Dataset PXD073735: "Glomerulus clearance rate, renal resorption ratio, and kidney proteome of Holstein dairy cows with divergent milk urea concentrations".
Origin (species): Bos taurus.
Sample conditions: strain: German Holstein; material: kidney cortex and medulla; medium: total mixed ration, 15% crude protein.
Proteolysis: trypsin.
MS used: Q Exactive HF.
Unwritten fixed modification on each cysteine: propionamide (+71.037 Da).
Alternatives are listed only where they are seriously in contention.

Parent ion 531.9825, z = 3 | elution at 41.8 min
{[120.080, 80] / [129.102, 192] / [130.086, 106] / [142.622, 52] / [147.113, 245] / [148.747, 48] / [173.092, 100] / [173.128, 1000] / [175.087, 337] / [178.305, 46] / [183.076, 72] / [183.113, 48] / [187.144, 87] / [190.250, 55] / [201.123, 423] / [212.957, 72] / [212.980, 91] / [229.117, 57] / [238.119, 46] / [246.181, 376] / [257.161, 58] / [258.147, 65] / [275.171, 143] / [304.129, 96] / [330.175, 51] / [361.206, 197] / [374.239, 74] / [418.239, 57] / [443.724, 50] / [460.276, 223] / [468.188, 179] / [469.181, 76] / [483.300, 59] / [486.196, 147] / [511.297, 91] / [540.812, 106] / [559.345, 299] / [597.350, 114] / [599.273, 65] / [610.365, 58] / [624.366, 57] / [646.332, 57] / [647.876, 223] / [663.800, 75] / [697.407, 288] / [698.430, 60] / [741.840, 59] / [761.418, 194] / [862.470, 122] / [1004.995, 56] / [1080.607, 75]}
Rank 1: SIVTLDGGKLVHVQK
ID confidence: 99%
Modifications: none; Monoisotopic mass: 1592.9250 Da; Matched intensity: 49%; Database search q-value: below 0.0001; Measured neutral mass: 1592.926 Da; Residues whose order the peaks leave open: S1-I2, G7-L10
Fragment annotation: 147.113 -> y1, 275.171 -> y2, 374.239 -> y3, 511.297 -> y4, 610.365 -> y5, 483.300 -> y9++, 1080.607 -> y10, 540.812 -> y10++, 597.350 -> y11++, 647.876 -> y12++, 697.407 -> y13++, 201.123 -> b2, 129.102 -> y1-H2O, 130.086 -> y1-NH3, 257.161 -> y2-H2O, 258.147 -> y2-NH3, 183.113 -> b2-H2O, 173.128 -> a2, 229.117 -> internal LD